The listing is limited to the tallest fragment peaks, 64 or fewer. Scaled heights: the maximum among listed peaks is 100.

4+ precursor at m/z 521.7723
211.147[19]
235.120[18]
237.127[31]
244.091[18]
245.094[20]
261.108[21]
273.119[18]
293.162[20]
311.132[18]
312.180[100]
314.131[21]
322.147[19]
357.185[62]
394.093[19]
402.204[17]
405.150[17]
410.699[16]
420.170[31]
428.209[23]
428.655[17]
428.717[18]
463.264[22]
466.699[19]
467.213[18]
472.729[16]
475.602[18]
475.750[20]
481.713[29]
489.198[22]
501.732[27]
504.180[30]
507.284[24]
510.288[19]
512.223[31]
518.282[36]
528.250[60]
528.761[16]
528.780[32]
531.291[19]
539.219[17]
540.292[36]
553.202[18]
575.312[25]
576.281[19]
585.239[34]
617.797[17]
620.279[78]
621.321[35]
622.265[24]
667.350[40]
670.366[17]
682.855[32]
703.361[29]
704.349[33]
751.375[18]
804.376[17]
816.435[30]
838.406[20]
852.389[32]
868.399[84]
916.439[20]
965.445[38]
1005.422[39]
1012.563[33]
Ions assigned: y2 +HR 312.180 | y4 +LD 540.292 | y5 +Y 703.361 | y5^3 235.120 | y6 +L 816.435 | y8 +PV 1012.563 | y9^2 +H 575.312 | y11^2 +SP 667.350 | b5 539.219 | b7 +VL 751.375 | b8 +S 838.406 | b4-H2O 420.170 | b5-H2O^2 261.108 | b6-H2O 620.279 | b6-NH3^2 311.132 | b8-H2O^2 410.699 | b10-NH3^2 528.250 | b11-H2O^2 576.281 | b13-NH3^2 682.855
Interpretation: QGHDTVLSPHPVLYLDHR (confidence 0.99)
Mods: none | Calculated mass: 2083.0599 Da | From protein: beta-N-acetylhexosaminidase (CCNA_00456, A0A0H3C3S4) | Location: 403-420 | Precursor neutral mass: 2083.060 Da | Stretches of unproven order: Q1-T5, V6-L7, P11-V12, L15-D16, H17-R18

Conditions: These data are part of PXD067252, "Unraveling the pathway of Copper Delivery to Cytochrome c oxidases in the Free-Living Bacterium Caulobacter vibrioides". Source species: Caulobacter vibrioides NA1000. Sample conditions: strain: NA1000; material: whole cells. Peptides were generated by digestion with trypsin. Instrument of acquisition: timsTOF Pro.